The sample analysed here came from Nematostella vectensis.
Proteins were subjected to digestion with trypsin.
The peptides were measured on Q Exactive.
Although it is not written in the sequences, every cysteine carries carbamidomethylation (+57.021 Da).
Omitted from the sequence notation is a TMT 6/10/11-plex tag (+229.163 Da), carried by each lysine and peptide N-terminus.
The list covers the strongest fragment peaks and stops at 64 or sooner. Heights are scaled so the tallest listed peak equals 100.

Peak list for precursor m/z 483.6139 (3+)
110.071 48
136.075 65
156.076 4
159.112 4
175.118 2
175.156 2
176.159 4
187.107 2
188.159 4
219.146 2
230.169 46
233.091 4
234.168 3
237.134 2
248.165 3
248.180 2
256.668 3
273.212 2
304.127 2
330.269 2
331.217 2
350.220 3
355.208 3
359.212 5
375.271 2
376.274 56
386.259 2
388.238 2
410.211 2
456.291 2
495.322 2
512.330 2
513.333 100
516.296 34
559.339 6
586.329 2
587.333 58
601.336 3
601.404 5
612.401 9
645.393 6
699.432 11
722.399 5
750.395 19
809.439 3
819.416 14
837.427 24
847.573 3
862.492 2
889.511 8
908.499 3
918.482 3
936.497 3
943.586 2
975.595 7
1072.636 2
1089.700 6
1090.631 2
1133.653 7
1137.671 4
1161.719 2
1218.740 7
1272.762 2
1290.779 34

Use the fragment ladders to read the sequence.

Precursor record: m/z 483.6139 | charge 3+ | neutral mass 1447.820 Da.

y ions: C-terminus first, starting mass water plus a proton (19.018):
y1 376.274: +357.256 = K(+229.16)
y2 513.333: +137.059 = H
y3 612.401: +99.068 = V
y4 699.432: +87.031 = S
y5 862.492: +163.060 = Y
Remaining mass between the last y ion and MH+: 586.34 = an unassigned stretch

b ladder, read from the N-terminal end, beginning with a proton (1.007):
b2 388.238: +387.231 = a gap that may be A + S, or G + T, after taking off the terminal +229.16 (this step gives no order)
b 516.296: +128.058 = a gap that may be Q, or A + G (this step gives no order)
b 587.333: +71.037 = A
b 750.395: +163.062 = Y
b 837.427: +87.032 = S
b 936.497: +99.070 = V
Delta mass, final b ion to full peptide (MH+ minus water): 494.32 = a gap that may be H + K(+229.16) (this step gives no order)

These steps get as far as (387.231 Da)(128.058 Da)AYSVHK, leaving the gaps open.

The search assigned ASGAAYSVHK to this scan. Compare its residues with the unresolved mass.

- [+229.1629]-AS: calculated 387.232, observed 387.231
- GA: calculated 128.059, observed 128.058
Its calculated mass is 1447.819 Da, and the precursor gives 1447.820.

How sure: high, 99%
Identified fragments:
110.071: immonium H
136.075: immonium Y
159.112: internal SV-CO
187.107: internal SV
230.169: tag ion
237.134: internal VH
273.212: a1
350.220: y4^2+
376.274: y1
388.238: b2
495.322: y2-H2O
513.333: y2
516.296: b4
559.339: a5
587.333: b5
612.401: y3
699.432: y4
722.399: a6
750.395: b6
819.416: b7-H2O
837.427: b7
862.492: y5
908.499: a8
918.482: b8-H2O
936.497: b8